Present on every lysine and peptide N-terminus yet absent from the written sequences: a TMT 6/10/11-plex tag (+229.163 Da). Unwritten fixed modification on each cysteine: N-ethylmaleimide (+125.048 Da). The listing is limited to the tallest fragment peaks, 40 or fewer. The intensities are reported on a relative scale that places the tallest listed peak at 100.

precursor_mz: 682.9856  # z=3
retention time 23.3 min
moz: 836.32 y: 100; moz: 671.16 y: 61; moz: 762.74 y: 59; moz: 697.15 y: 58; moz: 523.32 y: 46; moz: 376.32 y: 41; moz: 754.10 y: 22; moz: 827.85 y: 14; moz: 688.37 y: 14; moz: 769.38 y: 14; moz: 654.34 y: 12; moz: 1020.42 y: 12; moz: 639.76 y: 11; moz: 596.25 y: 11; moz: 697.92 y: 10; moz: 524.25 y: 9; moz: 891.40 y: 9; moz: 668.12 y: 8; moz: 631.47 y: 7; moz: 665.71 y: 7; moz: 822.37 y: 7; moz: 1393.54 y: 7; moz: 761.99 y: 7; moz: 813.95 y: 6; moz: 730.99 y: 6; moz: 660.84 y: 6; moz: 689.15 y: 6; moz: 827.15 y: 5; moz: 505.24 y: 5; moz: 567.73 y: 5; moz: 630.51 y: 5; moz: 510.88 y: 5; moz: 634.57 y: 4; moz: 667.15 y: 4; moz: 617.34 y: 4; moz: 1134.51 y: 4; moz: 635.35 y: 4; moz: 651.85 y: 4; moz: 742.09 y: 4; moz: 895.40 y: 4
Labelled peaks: 376.32 -> y1, 510.88 -> b7^2, 523.32 -> y2, 524.25 -> y2 iso1, 567.73 -> b8^2, 596.25 -> b9^2, 639.76 -> b10^2, 654.34 -> y3, 688.37 -> b11-H2O^2, 697.15 -> b11^2, 754.10 -> b12-H2O^2, 762.74 -> b12^2, 769.38 -> y4, 836.32 -> b13^2, 891.40 -> b6, 895.40 -> y6-H2O, 1020.42 -> b7, 1134.51 -> b8, 1393.54 -> b11
Top hit: TSDDNEENGSDMFK
Est. probability: 0.99
Modifications: only the fixed ones | Chemical formula: C78[13C]8H133N19[15N]2O34S | Calculated monoisotopic mass: 2045.9254 Da | Precursor mass error: +4.7 ppm | Backbone bonds with an ion: 8 of 13 | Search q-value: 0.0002 | Measured neutral mass: 2045.935 Da

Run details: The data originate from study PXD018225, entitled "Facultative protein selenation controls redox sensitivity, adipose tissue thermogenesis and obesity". The specimen is from Mus musculus. Enzymatic digestion was performed using trypsin. Data were collected with CID fragmentation on LTQ Orbitrap Velos. Fragment masses are of low resolution, good to about 0.5 m/z.